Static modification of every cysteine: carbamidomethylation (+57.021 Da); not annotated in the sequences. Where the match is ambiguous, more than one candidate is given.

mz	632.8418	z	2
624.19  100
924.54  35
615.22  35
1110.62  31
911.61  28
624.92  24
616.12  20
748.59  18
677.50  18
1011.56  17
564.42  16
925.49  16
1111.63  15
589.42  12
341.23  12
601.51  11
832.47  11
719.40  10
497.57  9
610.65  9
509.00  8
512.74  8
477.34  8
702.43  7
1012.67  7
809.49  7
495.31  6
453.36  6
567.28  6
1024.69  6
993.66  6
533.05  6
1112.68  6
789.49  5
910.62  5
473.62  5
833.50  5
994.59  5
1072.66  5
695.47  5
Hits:
* TFAIISHPDAGK(+8) - 0.99
Modifications: a heavy SILAC label on K12
Chemical formula: C51[13C]6H89N13[15N]2O17
Calculated mass: 1263.6703 Da
Mass error: -1.0 ppm
Backbone bonds with an ion: 6 of 11
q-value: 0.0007
Marked peaks:
y9 2+	473.62
y5-H2O	477.34
y5	495.31
y10 2+	509.00
b6-H2O or y6-NH3	615.22
prec-H2O 2+	624.19
y7-NH3	702.43
y7	719.40
y8	832.47
y8 iso1	833.50
b11	1110.62
b11 iso1	1111.63

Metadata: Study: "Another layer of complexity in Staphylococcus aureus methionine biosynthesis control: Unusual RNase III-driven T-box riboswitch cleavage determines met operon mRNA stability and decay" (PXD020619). The sample was taken from Staphylococcus aureus subsp. aureus str. Newman. Experimental condition: strain: Newman; material: cells; medium: chemically defined medium without methionine; treatment: methionine addition after methionine deprivation; dose: 10 mM methionine. For digestion, trypsin was used. Fragment tolerance: 0.5 m/z.